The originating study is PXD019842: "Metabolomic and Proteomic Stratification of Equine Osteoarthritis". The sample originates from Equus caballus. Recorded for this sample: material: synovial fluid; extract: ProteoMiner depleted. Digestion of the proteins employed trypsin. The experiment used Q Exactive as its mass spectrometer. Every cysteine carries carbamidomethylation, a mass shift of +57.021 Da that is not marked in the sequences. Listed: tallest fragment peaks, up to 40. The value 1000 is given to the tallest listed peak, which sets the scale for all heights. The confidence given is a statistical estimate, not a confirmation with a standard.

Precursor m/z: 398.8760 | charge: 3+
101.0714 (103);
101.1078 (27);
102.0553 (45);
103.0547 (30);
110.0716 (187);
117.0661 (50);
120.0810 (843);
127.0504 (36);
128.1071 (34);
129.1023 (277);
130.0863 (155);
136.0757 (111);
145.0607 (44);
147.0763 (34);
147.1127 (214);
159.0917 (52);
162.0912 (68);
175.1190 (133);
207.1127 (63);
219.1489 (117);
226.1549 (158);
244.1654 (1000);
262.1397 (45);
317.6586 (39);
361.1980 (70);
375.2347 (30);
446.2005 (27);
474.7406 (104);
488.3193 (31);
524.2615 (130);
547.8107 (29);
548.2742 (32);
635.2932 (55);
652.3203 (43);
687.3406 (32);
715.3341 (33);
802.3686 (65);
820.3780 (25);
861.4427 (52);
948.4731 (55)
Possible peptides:
1) VFSSDRLQDK | confident, 99%
Mods: none; Formula: C51H83N15O18; Calculated mass: 1193.6041 Da; Share of listed intensity explained: 44%; Bond coverage: 5 of 9; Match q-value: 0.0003; Neutral mass: 1193.606 Da; Order not shown by the fragments: S4-Q8
What each peak is: {"Imm-Q": 101.0714, "Imm-K": 101.1078, "Imm-F": 120.0810, "y1-H2O": 129.1023, "y1-NH3": 130.0863, "y1": 147.1127, "a2": 219.1489, "y2": 262.1397, "SSDR internal": 446.2005, "y8^2+": 474.7406, "y9^2+": 548.2742, "y7": 861.4427, "y8": 948.4731}